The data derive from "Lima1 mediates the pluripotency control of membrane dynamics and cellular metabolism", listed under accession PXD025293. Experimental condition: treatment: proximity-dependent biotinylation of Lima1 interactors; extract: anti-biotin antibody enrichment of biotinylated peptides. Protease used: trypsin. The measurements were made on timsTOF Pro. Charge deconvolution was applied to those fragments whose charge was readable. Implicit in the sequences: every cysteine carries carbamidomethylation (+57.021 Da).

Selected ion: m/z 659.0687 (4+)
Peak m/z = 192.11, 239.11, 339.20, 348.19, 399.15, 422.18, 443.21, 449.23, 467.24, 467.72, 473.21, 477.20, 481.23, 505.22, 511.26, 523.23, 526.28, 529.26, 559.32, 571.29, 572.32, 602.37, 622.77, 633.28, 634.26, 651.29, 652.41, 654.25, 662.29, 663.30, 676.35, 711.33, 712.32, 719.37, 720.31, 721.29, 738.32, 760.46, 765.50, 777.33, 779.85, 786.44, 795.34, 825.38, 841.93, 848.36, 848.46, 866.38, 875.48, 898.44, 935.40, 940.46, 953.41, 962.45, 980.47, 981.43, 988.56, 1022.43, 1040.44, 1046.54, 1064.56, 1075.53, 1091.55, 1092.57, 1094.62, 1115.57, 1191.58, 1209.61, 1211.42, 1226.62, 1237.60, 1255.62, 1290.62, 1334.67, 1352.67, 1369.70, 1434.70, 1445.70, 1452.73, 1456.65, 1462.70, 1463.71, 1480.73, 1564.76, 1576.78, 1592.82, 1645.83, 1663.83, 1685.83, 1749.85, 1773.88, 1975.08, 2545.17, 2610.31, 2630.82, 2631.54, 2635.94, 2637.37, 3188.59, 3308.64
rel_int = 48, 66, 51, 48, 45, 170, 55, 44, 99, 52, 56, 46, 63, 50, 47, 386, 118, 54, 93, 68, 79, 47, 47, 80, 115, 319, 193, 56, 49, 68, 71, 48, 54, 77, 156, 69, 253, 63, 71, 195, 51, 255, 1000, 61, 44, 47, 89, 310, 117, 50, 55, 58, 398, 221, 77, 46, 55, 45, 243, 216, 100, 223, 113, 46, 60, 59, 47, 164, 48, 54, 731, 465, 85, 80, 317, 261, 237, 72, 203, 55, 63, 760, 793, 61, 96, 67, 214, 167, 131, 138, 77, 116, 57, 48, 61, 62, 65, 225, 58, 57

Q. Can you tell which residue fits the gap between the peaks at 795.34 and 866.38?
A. The separation is 71.04, consistent with alanine (A) at residue mass 71.04.

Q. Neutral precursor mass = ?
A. From (m/z − 1.00728) × 4 we get 2632.246 Da.

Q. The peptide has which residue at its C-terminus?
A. Arginine (R)

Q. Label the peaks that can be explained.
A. y3+ +SCR at 422.18, y4+ +T at 523.23, y5+ +Q at 651.29, y6+ +S at 738.32, y7+ +G at 795.34, y8+ +A at 866.38, y9+ +S at 953.41, y10+ +S at 1040.44, b9+ at 1092.57, b10+ +Y at 1255.62, b11+ +P at 1352.67, b12+ +Q at 1480.73, y4-H2O+ at 505.22, y5-H2O+ at 633.28, y5-NH3+ at 634.26, y6-H2O+ at 720.31, y6-NH3+ at 721.29, y7-H2O+ at 777.33, y8-H2O+ at 848.36, y9-H2O+ at 935.40, y10-H2O+ at 1022.43, b2-H2O+ at 239.11, b6-H2O+ at 711.33, b7-NH3+ at 825.38, b8-NH3+ at 962.45, b8-H2O++ at 481.23, b9-NH3+ at 1075.53, b10-H2O+ at 1237.60, b11-H2O+ at 1334.67, b12-NH3+ at 1463.71, b13-NH3+ at 1576.78, b14-NH3+ at 1663.83, b15-H2O+ at 1749.85, a9+ at 1064.56, a12+ at 1452.73, int PQL at 339.20

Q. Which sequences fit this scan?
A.
#1 QQATYHLHIYPQLSSAGSQTSCR, probability 99%

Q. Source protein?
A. Unconventional myosin-IXb (Myo9b, Q9QY06), residues 13 to 35.